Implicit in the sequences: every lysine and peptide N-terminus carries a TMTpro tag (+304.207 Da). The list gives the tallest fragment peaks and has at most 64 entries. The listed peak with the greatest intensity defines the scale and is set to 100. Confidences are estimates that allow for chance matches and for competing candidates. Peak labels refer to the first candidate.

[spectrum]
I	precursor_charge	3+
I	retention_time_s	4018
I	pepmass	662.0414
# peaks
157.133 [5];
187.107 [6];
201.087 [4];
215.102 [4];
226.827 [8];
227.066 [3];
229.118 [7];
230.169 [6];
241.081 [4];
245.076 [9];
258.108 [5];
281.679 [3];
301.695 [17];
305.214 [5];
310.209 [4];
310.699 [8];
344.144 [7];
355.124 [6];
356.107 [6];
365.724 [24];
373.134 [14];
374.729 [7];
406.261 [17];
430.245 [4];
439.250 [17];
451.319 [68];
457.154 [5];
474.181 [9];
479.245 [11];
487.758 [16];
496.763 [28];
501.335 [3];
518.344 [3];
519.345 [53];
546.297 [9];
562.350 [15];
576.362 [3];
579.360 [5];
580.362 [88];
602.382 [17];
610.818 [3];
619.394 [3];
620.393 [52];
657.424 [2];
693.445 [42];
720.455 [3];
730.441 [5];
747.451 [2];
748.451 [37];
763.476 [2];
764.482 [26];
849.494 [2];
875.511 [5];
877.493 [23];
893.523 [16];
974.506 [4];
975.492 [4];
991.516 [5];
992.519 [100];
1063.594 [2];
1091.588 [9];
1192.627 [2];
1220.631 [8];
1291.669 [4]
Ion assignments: 451.319 (y1 +K), 580.362 (y2 +E), 693.445 (y3 +L), 764.482 (y4 +A), 893.523 (y5 +E), 406.261 (b1 +T), 519.345 (b2 +L), 620.393 (b3 +T), 748.451 (b4 +Q), 877.493 (b5 +E), 992.519 (b6 +D), 1091.588 (b7 +V), 1220.631 (b8 +E), 1291.669 (b9 +A), 562.350 (y2-H2O), 281.679 (y2-H2O²⁺), 747.451 (y4-NH3), 875.511 (y5-H2O), 501.335 (b2-H2O), 602.382 (b3-H2O), 730.441 (b4-H2O), 974.506 (b6-H2O), 975.492 (b6-NH3), 720.455 (a4), 849.494 (a5), 1063.594 (a7), 187.107 (internal-DV-CO), 201.087 (internal-EA), 215.102 (internal-DV), 227.066 (internal-ED-H2O), 229.118 (internal-VE), 245.076 (internal-ED), 258.108 (internal-QE), 344.144 (internal-EDV), 355.124 (internal-QED-H2O), 373.134 (internal-QED), 474.181 (internal-TQED), 305.214 (intact tag)
Ranking:
1. TLTQEDVEALEK	99%
Theoretical neutral mass: 1983.1021 Da
Precursor error: +0.1 ppm
Explained intensity: 77%
Bond coverage: 11 of 11
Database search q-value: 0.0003
Neutral mass: 1983.102 Da

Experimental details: Protein digestion was performed with trypsin. The instrument was Orbitrap Fusion Lumos.